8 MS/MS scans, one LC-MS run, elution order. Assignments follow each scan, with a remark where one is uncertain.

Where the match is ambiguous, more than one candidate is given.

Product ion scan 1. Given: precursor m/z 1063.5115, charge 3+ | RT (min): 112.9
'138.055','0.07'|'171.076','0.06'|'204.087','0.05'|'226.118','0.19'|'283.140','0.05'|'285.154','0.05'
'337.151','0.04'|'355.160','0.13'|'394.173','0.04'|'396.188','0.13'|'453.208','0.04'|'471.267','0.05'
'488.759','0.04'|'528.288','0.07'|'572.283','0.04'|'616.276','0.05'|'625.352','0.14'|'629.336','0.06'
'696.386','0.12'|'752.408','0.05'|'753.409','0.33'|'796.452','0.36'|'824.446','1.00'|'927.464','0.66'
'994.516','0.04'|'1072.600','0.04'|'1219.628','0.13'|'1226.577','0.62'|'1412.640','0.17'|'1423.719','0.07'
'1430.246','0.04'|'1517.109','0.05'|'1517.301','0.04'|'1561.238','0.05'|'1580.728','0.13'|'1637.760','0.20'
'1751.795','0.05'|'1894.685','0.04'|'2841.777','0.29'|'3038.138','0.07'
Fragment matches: y5 (471.267), y6 +G (528.288), y7 +T (629.336), y10 +P[Oxidation]GQ (927.464), y13 +P[Oxidation]GE (1226.577), y15 +GE (1412.640), y17 +PA (1580.728), y18 +G (1637.760), b5 (625.352), b6 +A (696.386), b7 +G (753.409), b8 +A (824.446), b10 +P[Oxidation]G (994.516), b12 +PQ (1219.628), b14 +GF (1423.719), a8 (796.452), P[Oxidation]G internal (171.076), PQ internal (226.118), GPQ internal (283.140), PAGE internal (355.160), P[Oxidation]GPQ internal (396.188), P[Oxidation]GPQG internal (453.208)
Peptide call: [TMT6plex]-GPP[Oxidation]GAAGAP[Oxidation]GPQGFQGPAGEP[Oxidation]GEP[Oxidation]GQTGPAGAR (less likely)

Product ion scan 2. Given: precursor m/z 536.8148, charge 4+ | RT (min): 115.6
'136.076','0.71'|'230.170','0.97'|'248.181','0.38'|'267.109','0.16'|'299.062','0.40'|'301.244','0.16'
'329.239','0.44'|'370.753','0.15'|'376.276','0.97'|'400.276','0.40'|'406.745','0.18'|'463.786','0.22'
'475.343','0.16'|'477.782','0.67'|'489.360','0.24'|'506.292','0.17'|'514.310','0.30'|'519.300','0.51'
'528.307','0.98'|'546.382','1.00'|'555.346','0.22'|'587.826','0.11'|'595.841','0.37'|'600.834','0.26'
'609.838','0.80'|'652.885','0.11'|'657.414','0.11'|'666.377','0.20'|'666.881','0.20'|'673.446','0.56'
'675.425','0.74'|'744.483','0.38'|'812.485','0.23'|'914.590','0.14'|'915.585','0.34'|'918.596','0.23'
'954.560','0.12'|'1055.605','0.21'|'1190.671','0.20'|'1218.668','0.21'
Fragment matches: y1 +K[TMT6plex] (376.276), y2 +L (489.360), y3 +G (546.382), y4 +E (675.425), y5 +H (812.485), y5(2+) (406.745), b7 (954.560), b7(2+) (477.782), b8 +T (1055.605), b8(2+) (528.307), b9 +Y (1218.668), b9(2+) (609.838), b10(2+) +I (666.377), y4-18 (657.414), b3-17 (555.346), b8-18(2+) (519.300), b9-18(2+) (600.834), a9 (1190.671), HE internal (267.109), imm. Y (136.076), cleaved tag (230.170), b10(2+) iso1 (666.881)
Peptide call: [TMT6plex]-RVSPVGETYIHEGLK[TMT6plex] at M+1 (almost certain)
Theoretical neutral mass: 2142.2203 Da; From protein: Anthrax toxin receptor 2 (ANTXR2, P58335); Protein positions: 111-125; Protein's organism: Homo sapiens; Order not shown by the fragments: R1-E7

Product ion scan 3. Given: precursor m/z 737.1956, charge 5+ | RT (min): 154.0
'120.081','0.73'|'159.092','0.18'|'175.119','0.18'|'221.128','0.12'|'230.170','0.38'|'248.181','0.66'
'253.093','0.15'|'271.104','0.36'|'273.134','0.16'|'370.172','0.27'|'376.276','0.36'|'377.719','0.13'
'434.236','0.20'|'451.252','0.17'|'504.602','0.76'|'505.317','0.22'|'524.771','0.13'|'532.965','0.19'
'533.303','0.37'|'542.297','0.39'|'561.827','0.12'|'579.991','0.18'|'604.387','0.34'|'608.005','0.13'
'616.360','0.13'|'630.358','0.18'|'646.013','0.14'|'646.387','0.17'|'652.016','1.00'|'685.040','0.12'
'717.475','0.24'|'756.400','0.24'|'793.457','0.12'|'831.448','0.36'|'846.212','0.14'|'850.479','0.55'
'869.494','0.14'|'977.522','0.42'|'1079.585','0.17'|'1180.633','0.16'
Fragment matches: y1 +R (175.119), y4 +TAS (434.236), y5 +V (533.303), y6 +I (646.387), y7 +F (793.457), y8 +G (850.479), y10 +TQ (1079.585), y11 +T (1180.633), b9(2+) (561.827), b10(2+) +H (630.358), b12(2+) +HD (756.400), b12(3+) (504.602), b13(3+) +I (542.297), b14(3+) +I (579.991), b16(2+) +TD (977.522), b16(3+) (652.016), b17(3+) +V (685.040), HD internal (253.093), imm. F (120.081), cleaved tag (230.170)
Peptide call: [TMT6plex]-RGPESLPVGHHDIITDVATFQTTQGFIVTASR at M+2 (almost certain)
Theoretical neutral mass: 3678.9321 Da; From protein: Phosphoinositide 3-kinase regulatory subunit 4 (PIK3R4, Q99570); Protein positions: 1319-1350; Protein's organism: Homo sapiens; Order not shown by the fragments: R1-G9, H11-D12, T15-D16, A18-Q21, T23-Q24, T29-S31

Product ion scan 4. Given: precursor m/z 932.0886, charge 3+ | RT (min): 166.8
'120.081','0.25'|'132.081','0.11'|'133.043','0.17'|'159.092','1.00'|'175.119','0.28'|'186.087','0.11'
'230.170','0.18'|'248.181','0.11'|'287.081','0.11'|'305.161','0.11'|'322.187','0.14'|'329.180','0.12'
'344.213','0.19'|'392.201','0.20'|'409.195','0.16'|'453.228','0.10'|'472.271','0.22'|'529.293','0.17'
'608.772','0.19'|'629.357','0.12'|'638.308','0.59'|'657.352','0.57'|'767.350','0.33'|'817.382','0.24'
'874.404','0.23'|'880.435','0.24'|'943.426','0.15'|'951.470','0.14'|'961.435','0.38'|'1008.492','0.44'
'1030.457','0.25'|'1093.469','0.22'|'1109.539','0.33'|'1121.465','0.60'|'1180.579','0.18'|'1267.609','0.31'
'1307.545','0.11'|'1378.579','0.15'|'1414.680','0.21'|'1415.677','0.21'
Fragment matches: y1 +R (175.119), y2 +F (322.187), y3 +M (453.228), y5 +GQ (638.308), y6 +E (767.350), y7 +L (880.435), y8 +A (951.470), y9 +G (1008.492), y10 +T (1109.539), y11 +A (1180.579), y12 +S (1267.609), y13 +F (1414.680), b1 +[TMT6plex]-N (344.213), b2 +Q (472.271), b3 +G (529.293), b4 +Q (657.352), b5 +C[Carbamidomethyl] (817.382), b6 +G (874.404), b7 +S (961.435), b8 +C[Carbamidomethyl] (1121.465), b9 +W (1307.545), b10 +A (1378.579), y2-17 (305.161), b7-18 (943.426), a4 (629.357), a8 (1093.469), QG internal (186.087), imm. F (120.081), imm. C(cam) (133.043), imm. W (159.092), cleaved tag (230.170), y13 iso1 (1415.677)
Peptide call: [TMT6plex]-NQGQC[Carbamidomethyl]GSC[Carbamidomethyl]WAFSATGALEGQMFR at M+2 (almost certain)
Theoretical neutral mass: 2791.2468 Da; From protein: Procathepsin L (CTSL, P07711); Protein positions: 131-153; Protein's organism: Homo sapiens; Order not shown by the fragments: G19-Q20

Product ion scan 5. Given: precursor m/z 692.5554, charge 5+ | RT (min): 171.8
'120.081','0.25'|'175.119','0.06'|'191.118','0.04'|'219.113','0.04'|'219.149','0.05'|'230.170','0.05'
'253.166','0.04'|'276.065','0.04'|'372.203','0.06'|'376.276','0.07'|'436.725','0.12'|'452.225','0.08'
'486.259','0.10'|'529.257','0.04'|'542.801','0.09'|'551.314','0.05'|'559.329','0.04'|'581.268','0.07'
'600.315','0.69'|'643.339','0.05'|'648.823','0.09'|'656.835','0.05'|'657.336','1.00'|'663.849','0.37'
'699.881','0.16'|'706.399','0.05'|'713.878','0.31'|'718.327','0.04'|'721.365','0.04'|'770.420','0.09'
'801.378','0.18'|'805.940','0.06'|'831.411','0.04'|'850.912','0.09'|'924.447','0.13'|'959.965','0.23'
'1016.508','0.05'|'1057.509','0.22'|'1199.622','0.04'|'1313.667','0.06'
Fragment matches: y1 +R (175.119), y3 +NY (452.225), y4 +E (581.268), y5 +H (718.327), y6 +I (831.411), y8 +PE (1057.509), y8(2+) (529.257), y10(2+) +IR (663.849), y11(2+) +D (721.365), y12(2+) +C[Carbamidomethyl] (801.378), y13(2+) +V (850.912), y14(2+) +F (924.447), y15(2+) +A (959.965), y16(2+) +L (1016.508), b4(2+) (372.203), b5(2+) +E (436.725), b6(2+) +V (486.259), b7(2+) +L (542.801), b8 +D (1199.622), b8(2+) (600.315), b9 +N (1313.667), b9(2+) (657.336), b10(2+) +L (713.878), b11(2+) +L (770.420), b12(2+) +A (805.940), b9-17(2+) (648.823), AF-28 internal (191.118), AF internal (219.113), C[Carbamidomethyl]D internal (276.065), imm. F (120.081), cleaved tag (230.170)
Peptide call: [TMT6plex]-QNRDEVLDNLLAFVC[Carbamidomethyl]DIRPEIHENYR at M+1 (almost certain)
Theoretical neutral mass: 3456.7411 Da; From protein: V-type proton ATPase subunit G 1 (ATP6V1G1, O75348); Protein positions: 90-115; Protein's organism: Homo sapiens; Order not shown by the fragments: Q1-D4, I17-R18, P19-E20, N24-Y25

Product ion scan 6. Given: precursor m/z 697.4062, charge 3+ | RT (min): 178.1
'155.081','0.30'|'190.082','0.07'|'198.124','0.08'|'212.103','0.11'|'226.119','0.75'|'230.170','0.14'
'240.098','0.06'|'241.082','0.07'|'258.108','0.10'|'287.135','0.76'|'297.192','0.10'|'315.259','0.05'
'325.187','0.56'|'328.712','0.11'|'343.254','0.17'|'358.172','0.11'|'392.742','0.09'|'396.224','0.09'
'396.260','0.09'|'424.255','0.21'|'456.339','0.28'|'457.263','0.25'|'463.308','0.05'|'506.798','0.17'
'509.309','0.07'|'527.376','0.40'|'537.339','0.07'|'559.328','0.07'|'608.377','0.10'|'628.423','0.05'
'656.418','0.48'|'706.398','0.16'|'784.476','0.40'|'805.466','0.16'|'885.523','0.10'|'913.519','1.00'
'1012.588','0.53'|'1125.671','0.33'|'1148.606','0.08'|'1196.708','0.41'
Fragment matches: y3 +GGG (190.082), y4 +P (287.135), y5 +A (358.172), b1 +[TMT6plex]-L (343.254), b2 +L (456.339), b3 +A (527.376), b4 +E (656.418), b5 +Q (784.476), b6 +E (913.519), b7 +V (1012.588), b8 +L (1125.671), b9 +A (1196.708), a1 (315.259), a4 (628.423), a6 (885.523), PG internal (155.081), PQ-28 internal (198.124), PGG internal (212.103), PQ internal (226.119), EQ-18 internal (240.098), EQ internal (258.108), PQV internal (325.187), APQV internal (396.224), PQVV internal (424.255), PQVVL internal (537.339), PQVVLA internal (608.377), cleaved tag (230.170)
Peptide call: [TMT6plex]-LLAEQEVLAPQVVLAPGGG (almost certain)
Theoretical neutral mass: 2089.1986 Da; Error: -0.9 ppm; From protein: Lysosomal alpha-mannosidase (MAN2B1, O00754); Protein positions: 858-876; Protein's organism: Homo sapiens; Cleavage: one end was not made by the enzyme; Order not shown by the fragments: P10-L14

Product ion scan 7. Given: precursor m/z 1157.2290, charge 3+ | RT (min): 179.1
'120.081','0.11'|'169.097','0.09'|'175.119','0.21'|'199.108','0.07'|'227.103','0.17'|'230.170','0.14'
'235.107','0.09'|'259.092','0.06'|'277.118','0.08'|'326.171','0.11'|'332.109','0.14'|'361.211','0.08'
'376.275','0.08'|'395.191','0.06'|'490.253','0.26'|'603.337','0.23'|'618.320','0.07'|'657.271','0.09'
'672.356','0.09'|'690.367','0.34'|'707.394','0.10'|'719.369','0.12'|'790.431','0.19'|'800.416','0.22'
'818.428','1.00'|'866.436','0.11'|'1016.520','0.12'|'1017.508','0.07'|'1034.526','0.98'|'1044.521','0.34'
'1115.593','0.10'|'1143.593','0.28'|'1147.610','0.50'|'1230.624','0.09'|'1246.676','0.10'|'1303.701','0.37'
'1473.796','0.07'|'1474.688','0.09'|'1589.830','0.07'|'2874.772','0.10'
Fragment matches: y1 +R (175.119), y5 (618.320), y6 +T (719.369), y7 +F (866.436), y9 +PA (1034.526), y10 +L (1147.610), y11 +V (1246.676), y12 +G (1303.701), y14 +GL (1473.796), b1 +[TMT6plex]-M (361.211), b2 +E (490.253), b3 +L (603.337), b4 +S (690.367), b5 +Q (818.428), b7 +PE (1044.521), b8 +V (1143.593), b9 +S (1230.624), b11 +ED (1474.688), y9-18 (1016.520), y9-17 (1017.508), b4-18 (672.356), b5-18 (800.416), a5 (790.431), a8 (1115.593), PA internal (169.097), PE-28 internal (199.108), PE internal (227.103), EE internal (259.092), FE internal (277.118), PEV internal (326.171), SED internal (332.109), PEVSED internal (657.271), imm. F (120.081), cleaved tag (230.170)
Peptide call: [TMT6plex]-MELSQPEVSEDFEEDGLGVLPAFTSNLER at M+2 (almost certain)
Theoretical neutral mass: 3466.6653 Da; From protein: Protein mono-ADP-ribosyltransferase PARP4 (PARP4, Q9UKK3); Protein positions: 1250-1278; Protein's organism: Homo sapiens; Order not shown by the fragments: P6-E7, E10-D11, F12-D15, G16-L17, P21-A22, S25-E28

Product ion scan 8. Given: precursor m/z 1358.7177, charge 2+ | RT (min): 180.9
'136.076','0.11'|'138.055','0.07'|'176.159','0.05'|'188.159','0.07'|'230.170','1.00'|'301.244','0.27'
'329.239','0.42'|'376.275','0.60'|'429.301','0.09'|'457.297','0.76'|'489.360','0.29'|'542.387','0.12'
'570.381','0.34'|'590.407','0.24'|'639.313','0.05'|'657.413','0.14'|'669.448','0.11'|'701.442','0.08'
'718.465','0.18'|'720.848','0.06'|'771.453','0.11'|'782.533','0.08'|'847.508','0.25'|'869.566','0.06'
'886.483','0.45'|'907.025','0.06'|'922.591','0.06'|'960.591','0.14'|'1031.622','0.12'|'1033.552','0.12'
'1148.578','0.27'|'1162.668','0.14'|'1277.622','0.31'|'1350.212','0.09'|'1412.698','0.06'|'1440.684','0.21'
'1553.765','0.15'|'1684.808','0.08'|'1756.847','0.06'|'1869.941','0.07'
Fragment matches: y1 +K[TMT6plex] (376.275), y2 +I (489.360), y3 +T (590.407), y4 +Q (718.465), y5 +E (847.508), y6 +I (960.591), y7 +A (1031.622), y8 +M (1162.668), b1 +[TMT6plex]-V (329.239), b2 +Q (457.297), b3 +L (570.381), b4 +S (657.413), b5 +N (771.453), b6 +D (886.483), b7 +F (1033.552), b8 +D (1148.578), b9 +E (1277.622), b10 +Y (1440.684), b11 +I (1553.765), b12 +M (1684.808), y4-17 (701.442), a1 (301.244), a2 (429.301), a3 (542.387), imm. Y (136.076), cleaved tag (230.170)
Peptide call: [TMT6plex]-VQLSNDFDEYIMAIEQTIK[TMT6plex] at M+1 (almost certain)
Theoretical neutral mass: 2714.4243 Da; From protein: Complement C3 (C3, P01024); Protein positions: 1552-1570; Protein's organism: Homo sapiens; Order not shown by the fragments: none

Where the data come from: Organism of origin: Homo sapiens. The proteins were cleaved with trypsin. How were the spectra acquired? On Q Exactive, using HCD.